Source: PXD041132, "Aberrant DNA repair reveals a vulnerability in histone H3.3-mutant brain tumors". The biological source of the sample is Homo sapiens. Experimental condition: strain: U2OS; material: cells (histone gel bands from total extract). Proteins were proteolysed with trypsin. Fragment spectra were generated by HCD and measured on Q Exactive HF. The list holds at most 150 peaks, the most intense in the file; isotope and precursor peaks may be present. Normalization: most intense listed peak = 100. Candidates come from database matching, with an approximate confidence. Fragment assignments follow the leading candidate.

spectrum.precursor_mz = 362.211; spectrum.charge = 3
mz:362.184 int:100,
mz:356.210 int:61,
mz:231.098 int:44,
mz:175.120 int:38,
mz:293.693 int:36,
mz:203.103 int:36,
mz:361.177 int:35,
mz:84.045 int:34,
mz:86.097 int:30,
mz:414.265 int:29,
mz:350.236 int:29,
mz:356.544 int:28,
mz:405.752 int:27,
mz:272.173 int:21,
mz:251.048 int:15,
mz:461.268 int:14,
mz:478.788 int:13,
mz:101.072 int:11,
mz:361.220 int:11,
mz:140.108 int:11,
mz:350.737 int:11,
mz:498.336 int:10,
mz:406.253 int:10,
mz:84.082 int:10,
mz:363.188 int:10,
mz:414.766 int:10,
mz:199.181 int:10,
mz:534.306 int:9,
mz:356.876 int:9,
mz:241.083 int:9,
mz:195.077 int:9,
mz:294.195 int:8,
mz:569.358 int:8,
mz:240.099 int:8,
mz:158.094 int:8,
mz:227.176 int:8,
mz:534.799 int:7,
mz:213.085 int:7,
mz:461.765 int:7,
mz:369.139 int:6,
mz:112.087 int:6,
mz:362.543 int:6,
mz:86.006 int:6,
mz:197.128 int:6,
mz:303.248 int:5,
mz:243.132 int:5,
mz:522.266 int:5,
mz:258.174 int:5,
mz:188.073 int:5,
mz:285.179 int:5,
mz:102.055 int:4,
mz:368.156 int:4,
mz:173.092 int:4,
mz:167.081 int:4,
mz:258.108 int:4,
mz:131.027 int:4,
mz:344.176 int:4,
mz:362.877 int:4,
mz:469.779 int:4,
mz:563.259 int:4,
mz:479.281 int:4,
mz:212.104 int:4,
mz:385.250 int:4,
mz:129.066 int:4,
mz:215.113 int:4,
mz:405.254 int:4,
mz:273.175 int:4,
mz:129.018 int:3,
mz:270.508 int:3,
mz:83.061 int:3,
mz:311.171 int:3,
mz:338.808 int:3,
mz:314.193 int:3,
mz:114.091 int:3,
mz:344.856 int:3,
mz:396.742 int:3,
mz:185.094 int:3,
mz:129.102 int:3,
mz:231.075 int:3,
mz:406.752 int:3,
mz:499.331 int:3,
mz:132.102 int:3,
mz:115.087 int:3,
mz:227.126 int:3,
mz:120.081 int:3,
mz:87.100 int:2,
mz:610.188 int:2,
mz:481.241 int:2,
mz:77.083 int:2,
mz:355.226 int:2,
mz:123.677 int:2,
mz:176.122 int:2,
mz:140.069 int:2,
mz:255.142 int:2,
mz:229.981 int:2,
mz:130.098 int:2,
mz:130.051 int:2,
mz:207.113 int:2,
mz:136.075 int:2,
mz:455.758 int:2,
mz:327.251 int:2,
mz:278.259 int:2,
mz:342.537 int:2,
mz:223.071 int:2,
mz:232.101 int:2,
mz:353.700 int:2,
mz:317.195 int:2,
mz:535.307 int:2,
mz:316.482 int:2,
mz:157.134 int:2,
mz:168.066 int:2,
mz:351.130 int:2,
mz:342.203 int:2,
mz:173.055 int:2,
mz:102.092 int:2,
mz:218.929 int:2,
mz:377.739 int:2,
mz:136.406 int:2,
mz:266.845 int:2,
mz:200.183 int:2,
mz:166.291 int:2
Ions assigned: 84.045 is imm(E-H2O), 86.097 is imm(L/I), 87.100 is imm(L/I) 13C, 101.072 is a1, 102.055 is imm(E), 112.087 is imm(R-NH3), 158.094 is y1-NH3, 175.120 is y1, 176.122 is y1 13C, 240.099 is b2-H2O, 241.083 is b2-NH3, 258.108 is b2, 258.174 is y3²⁺, 285.179 is y4-NH3²⁺, 293.693 is y4²⁺, 294.195 is y4²⁺ 13C, 314.193 is y2-NH3, 350.236 is y5²⁺, 350.737 is y5²⁺ 13C, 356.210 is parent-H2O³⁺, 356.544 is parent-H2O³⁺ 13C, 356.876 is parent-H2O³⁺ 13C2, 368.156 is b3-H2O, 369.139 is b3-NH3, 405.752 is y6-NH3²⁺, 406.253 is y6-NH3²⁺ 13C, 406.752 is y6-NH3²⁺ 13C2, 414.265 is y6²⁺, 414.766 is y6²⁺ 13C, 455.758 is b7²⁺, 469.779 is y7-H2O²⁺, 478.788 is y7²⁺, 481.241 is b4-H2O, 569.358 is y4-NH3
Candidate sequences:
  QEQIAK(+56.03)RR [0.90]
Chemical formula: C45H81N17O14
Theoretical neutral mass: 1083.6149 Da
Matched intensity: 45%
Protein's organism: Homo sapiens
Precursor neutral mass: 1083.611 Da